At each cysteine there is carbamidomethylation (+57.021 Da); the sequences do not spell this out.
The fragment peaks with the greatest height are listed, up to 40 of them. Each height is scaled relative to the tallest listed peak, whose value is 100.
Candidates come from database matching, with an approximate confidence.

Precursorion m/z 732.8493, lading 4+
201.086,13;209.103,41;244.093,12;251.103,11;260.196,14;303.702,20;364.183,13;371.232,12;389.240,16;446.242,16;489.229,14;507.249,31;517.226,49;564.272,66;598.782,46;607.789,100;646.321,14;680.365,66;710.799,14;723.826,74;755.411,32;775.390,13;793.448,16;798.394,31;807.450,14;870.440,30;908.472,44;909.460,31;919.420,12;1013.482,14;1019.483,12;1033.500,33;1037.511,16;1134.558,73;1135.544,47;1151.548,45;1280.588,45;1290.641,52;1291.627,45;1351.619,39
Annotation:
260.20 y2 +LK
389.24 y3 +E
680.37 y5 +YQ
793.45 y6 +I
908.47 y7 +D
1037.51 y8 +E
1151.55 y9 +N
1280.59 y10 +E
1351.62 y11 +A
209.10 b2 +HA
517.23 b6
364.18 b8++ +PL
798.39 b9 +A
1013.48 b12 +SGA
507.25 b12++
564.27 b13++ +N
607.79 b14++ +S
371.23 y3-H2O
598.78 b14-H2O++
723.83 b16-H2O++
489.23 a6
201.09 int(AE)
244.09 int(EN)
251.10 int(SY)
Putative IDs:
  HAGGGHPLASGANSYSLAENEDIYQELK (confidence 99%)
Chemical formula: C126H190N36O45
Calculated mass: 2927.3686 Da
Precursor mass error: -0.2 ppm
Intensity explained: 64%
Bond coverage: 16 of 27
Source protein: Probable bifunctional oligoribonuclease and PAP phosphatase NrnA (nrnA, Q8DTN6)
Location: 279-306
Species: Streptococcus mutans
Measured neutral mass: 2927.368 Da

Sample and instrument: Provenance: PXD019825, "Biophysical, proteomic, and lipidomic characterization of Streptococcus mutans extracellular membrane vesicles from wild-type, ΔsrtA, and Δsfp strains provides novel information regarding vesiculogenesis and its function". Organism of origin: Streptococcus mutans serotype C. Recorded for this sample: material: cytoplasmic membrane; medium: Terleckyj defined medium; genotype: srtA deletion. The enzyme used for digestion was trypsin. Instrument | Q Exactive HF.